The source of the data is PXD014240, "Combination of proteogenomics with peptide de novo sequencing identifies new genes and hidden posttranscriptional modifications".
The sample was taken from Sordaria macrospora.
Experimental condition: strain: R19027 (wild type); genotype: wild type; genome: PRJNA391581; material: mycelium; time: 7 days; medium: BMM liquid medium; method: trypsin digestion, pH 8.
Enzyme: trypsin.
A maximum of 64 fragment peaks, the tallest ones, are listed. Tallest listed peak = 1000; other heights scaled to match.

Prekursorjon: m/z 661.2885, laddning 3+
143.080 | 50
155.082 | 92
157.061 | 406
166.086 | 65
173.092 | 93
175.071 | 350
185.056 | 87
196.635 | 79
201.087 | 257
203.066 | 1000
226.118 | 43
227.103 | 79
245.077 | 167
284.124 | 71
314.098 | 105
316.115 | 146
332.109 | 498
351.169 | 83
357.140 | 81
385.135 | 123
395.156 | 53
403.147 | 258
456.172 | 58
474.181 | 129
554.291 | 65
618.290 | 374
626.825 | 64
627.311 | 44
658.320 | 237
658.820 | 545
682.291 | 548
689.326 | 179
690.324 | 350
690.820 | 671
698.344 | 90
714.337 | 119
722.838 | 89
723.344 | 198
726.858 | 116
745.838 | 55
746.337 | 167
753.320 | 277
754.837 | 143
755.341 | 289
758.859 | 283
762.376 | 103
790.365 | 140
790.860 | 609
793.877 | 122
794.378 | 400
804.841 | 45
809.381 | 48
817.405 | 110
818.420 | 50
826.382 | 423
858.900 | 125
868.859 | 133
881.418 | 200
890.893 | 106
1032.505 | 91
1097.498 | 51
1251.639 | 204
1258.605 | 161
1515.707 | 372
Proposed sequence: SDEAAEGPESQKAPSM[Oxidation]GM[Oxidation]K (high)
Molecular formula: C78H128N22O34S2 | Share of listed intensity explained: 49% | Bond coverage: 9 of 18 | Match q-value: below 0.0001 | Protein match: Proline--tRNA ligase (SMACR_01158, A0A8S8ZFQ8) | Location: 486-504 | Species: Sordaria macrospora | Neutral mass: 1980.844 Da
Fragment matches: a(2) (175.071), b(2)-18 (185.056), b(2) (203.066), int EGP (284.124), b(3)-18 (314.098), int DEA (316.115), b(3) (332.109), y(3) (351.169), b(4)-18 (385.135), b(4) (403.147), b(5)-18 (456.172), b(5) (474.181), y(6)-64 (618.290), y(13)-64^2+ (658.320), y(6) (682.291), y(7)-64 (689.326), y(13)^2+ (690.324), y(14)-64^2+ (722.838), y(14)-18^2+ (745.838), y(14)-17^2+ (746.337), y(7) (753.320), y(14)^2+ (754.837), y(15)^2+ (790.365), y(8) (881.418), y(12)-64 (1258.605), y(15)-64 (1515.707)